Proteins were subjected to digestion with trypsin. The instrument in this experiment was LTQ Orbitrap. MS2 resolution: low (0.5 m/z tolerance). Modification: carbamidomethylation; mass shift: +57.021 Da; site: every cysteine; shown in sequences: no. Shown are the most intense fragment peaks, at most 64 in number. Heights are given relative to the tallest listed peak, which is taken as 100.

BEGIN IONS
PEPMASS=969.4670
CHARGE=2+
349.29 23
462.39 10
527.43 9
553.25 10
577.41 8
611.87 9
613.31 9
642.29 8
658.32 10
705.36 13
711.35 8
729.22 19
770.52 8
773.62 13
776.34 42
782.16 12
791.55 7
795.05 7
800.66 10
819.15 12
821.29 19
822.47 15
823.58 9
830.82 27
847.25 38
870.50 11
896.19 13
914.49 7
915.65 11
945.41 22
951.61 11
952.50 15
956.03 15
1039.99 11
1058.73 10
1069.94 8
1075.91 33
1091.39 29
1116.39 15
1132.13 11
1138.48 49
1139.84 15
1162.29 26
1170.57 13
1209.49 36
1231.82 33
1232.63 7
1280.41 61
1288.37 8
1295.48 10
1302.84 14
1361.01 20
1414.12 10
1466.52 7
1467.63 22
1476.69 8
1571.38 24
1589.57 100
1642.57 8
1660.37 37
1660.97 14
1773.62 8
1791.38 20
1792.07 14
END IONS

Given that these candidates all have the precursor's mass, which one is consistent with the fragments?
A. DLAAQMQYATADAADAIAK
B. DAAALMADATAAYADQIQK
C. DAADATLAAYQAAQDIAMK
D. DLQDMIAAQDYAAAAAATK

Option C, DAADATLAAYQAAQDIAMK. Matched b and y ions per candidate: 1 for A, 2 for B, 18 for C and 5 for D.

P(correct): 0.99
Peaks accounted for: 349.29: y(3), 577.41: y(5), 705.36: y(6), 776.34: y(7), 847.25: y(8), 1138.48: y(10), 1209.49: y(11), 1280.41: y(12), 658.32: b(7), 729.22: b(8), 1091.39: b(11), 1162.29: b(12), 1589.57: b(16), 1660.37: b(17), 711.35: b(8)-H2O, 782.16: b(9)-H2O, 945.41: b(10)-H2O, 1642.57: b(17)-H2O, 1773.62: b(18)-H2O, 1476.69: b(15) or y(14)-H2O